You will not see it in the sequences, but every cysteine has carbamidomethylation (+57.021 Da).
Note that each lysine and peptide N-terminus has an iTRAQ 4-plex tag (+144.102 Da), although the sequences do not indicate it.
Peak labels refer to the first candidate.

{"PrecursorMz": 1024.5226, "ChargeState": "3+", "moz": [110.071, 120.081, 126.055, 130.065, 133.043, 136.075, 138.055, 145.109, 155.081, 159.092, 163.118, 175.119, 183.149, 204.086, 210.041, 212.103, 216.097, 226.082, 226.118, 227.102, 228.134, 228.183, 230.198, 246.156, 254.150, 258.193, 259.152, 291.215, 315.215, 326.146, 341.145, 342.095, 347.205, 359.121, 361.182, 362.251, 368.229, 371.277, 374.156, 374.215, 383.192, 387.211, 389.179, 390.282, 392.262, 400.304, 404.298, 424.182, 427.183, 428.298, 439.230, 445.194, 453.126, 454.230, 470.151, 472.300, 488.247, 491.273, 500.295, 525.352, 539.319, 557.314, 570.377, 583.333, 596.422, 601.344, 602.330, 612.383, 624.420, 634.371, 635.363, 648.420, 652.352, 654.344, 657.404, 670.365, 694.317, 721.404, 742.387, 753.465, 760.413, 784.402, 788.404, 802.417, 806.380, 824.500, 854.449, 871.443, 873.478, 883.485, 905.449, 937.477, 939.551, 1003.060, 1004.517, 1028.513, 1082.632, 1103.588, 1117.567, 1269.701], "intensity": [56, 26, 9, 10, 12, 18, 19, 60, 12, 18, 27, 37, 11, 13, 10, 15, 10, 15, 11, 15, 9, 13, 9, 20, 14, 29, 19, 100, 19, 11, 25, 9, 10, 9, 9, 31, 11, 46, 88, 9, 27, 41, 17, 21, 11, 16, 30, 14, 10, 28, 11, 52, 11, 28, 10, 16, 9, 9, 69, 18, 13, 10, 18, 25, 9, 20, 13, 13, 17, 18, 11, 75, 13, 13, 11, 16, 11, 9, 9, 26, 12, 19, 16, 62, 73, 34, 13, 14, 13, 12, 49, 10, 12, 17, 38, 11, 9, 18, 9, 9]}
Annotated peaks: y1 at 291.215; y2 at 404.298; y4 at 648.420; y7 at 939.551; b1 at 246.156; b2 at 347.205; b5 at 602.330; b6 at 788.404; b9 at 1117.567; y11-NH3 2+ at 654.344; y15-NH3 2+ at 905.449; b7-H2O at 871.443; a6 at 760.413; imm. H at 110.071; imm. F at 120.081; imm. C(cam) at 133.043; imm. W at 159.092; intact tag at 145.109
Peptide matches: {"TTPTGWTLDQCIQTGVDNPGHPFIK": "90%"}
Chemical formula: C131[13C]6H211N35[15N]2O41S
Calculated mass: 3070.5426 Da
Error: +1.1 ppm
Share of listed intensity explained: 26%
Bonds covered: 9 of 24
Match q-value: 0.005
Protein: Creatine kinase U-type, mitochondrial (Ckmt1, P30275)
Residues whose order the peaks leave open: P3-G5, T7-D9, Q10-N18, P19-H21, P22-F23

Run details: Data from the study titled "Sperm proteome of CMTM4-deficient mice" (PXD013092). The sample was sourced from Mus musculus. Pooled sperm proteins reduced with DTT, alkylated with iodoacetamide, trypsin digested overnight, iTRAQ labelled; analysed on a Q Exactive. Conditions of this sample: material: sperm; itraq mix: Cmtm4 knockout and wild type. Peptides were produced with trypsin as the protease. Instrument: Q Exactive.